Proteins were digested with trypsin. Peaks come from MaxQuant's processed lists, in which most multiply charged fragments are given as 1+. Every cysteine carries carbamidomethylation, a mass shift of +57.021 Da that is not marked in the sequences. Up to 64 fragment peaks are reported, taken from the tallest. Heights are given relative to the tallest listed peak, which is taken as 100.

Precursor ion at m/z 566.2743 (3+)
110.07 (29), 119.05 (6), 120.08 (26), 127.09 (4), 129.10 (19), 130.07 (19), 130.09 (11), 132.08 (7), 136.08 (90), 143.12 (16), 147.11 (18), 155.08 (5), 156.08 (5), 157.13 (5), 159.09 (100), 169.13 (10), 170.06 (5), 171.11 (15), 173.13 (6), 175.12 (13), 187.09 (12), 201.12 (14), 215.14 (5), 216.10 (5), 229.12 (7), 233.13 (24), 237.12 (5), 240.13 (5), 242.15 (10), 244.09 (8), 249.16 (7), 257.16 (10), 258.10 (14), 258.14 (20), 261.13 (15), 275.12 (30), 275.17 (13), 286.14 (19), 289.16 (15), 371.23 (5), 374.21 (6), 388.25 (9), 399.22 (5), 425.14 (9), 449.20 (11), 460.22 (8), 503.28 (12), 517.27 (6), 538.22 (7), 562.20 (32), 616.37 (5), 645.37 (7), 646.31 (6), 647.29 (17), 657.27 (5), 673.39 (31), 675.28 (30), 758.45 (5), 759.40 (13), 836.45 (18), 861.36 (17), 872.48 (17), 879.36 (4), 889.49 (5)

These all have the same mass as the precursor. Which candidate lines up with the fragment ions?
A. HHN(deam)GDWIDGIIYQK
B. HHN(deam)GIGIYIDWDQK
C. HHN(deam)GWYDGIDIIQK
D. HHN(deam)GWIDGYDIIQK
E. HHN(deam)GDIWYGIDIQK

HHN(deam)GDIWYGIDIQK, labeled E. Matching the b and y ions to the spectrum gives 6 for A, 3 for B, 5 for C, 7 for D and 11 for E.

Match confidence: 0.95
Labelled peaks: 147.11 (y1); 275.17 (y2); 388.25 (y3); 503.28 (y4); 616.37 (y5); 673.39 (y6); 836.45 (y7); 275.12 (b2); 562.20 (b5); 675.28 (b6); 861.36 (b7); 129.10 (y1-H2O); 130.09 (y1-NH3); 257.16 (y2-H2O); 258.14 (y2-NH3); 371.23 (y3-NH3); 657.27 (b6-H2O); 647.29 (a6); 143.12 (int. GI-CO); 171.11 (int. GI); 201.12 (int. DI-CO); 229.12 (int. DI); 242.15 (int. IQ); 286.14 (int. GDI); 399.22 (int. GIDI); 425.14 (int. HN(deam)GD); 449.20 (int. YGID); 110.07 (imm H); 136.08 (imm Y); 159.09 (imm W)